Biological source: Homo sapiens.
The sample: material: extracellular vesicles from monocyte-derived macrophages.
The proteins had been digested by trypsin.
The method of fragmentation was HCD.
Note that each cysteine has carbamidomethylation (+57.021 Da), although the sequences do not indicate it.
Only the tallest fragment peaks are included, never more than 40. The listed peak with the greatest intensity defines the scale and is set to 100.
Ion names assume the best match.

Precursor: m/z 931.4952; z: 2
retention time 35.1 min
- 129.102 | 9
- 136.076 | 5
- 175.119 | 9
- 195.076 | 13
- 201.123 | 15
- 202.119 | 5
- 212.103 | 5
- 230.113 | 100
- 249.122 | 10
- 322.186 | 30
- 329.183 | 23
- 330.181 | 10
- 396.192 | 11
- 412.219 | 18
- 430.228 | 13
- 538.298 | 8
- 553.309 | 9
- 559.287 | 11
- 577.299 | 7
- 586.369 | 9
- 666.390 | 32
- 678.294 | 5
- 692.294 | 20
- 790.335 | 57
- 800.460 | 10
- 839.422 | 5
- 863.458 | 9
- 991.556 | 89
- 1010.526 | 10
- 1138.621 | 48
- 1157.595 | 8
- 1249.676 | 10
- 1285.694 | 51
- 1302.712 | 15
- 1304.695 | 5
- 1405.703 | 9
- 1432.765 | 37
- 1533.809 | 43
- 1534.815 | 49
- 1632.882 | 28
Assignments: 553.309 = y4, 666.390 = y5, 991.556 = y8, 1138.621 = y9, 1285.694 = y10, 1432.765 = y11, 1533.809 = y12, 1632.882 = y13, 230.113 = b2, 329.183 = b3, 430.228 = b4, 577.299 = b5, 129.102 = y1-18, 212.103 = b2-18, 412.219 = b4-18, 559.287 = b5-18, 202.119 = a2, 201.123 = int(VT), 249.122 = int(TF), 396.192 = int(TFF), 136.076 = imm Y, 1534.815 = y12 13C
Possible sequences:
- TQVTFFFPLDLSYRK, 0.99
Cleavages seen: 8 of 14
Source protein: Integrin alpha-M (ITGAM, P11215)
Protein positions: 816-830
Species: Homo sapiens
Order not shown by the fragments: T1-Q2, P8-D10, S12-K15